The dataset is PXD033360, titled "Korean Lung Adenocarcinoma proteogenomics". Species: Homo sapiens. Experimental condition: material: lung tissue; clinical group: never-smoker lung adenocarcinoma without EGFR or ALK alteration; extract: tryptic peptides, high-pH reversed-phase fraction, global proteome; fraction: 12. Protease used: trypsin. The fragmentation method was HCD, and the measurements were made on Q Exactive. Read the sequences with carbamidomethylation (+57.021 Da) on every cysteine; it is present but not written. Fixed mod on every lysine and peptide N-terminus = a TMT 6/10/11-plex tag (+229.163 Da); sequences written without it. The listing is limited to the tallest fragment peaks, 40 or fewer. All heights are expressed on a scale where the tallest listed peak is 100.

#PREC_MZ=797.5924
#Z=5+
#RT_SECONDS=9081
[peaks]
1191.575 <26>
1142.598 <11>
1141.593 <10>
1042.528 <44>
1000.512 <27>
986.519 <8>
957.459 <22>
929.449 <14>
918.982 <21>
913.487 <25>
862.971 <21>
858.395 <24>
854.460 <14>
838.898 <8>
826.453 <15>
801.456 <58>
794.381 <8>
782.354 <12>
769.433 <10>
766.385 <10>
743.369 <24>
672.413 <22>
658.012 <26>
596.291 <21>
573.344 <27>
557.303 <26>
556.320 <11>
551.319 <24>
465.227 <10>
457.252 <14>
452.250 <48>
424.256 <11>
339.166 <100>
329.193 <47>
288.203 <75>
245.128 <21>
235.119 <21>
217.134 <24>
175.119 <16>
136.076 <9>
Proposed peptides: {"TLEVEIEPGVRDGM(ox)EYPFIGEGEPHVDGEPGDLR": "90%"}
PTMs: oxidation on M14
Molecular formula: C171[13C]4H268N43[15N]O60S
Calculated monoisotopic mass: 3982.9098 Da
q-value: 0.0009
Organism: Homo sapiens
Annotated peaks:
136.076  imm(Y)
175.119  y1
288.203  y2
557.303  y5
573.344  b3
596.291  y11 2+
672.413  b4
743.369  y7
782.354  y15 2+
801.456  b5
838.898  y16 2+
858.395  y8
957.459  y9
1191.575  y11